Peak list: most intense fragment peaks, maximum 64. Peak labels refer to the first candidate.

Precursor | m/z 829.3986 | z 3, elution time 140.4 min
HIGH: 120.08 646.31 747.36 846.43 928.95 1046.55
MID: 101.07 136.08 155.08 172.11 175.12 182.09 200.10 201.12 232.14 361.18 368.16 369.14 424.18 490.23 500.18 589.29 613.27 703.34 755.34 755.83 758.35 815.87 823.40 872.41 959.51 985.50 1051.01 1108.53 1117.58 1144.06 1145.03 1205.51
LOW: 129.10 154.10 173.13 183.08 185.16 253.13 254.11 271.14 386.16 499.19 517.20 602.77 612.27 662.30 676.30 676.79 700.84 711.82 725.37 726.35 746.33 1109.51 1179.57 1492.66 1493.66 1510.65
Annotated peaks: none made
Potential peptides: not identified

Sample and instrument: organism=Mus musculus. Experimental condition: genotype: wild type; material: intestine; extract: integral membrane fraction (carbonate-extracted); time: adult. Digest: trypsin.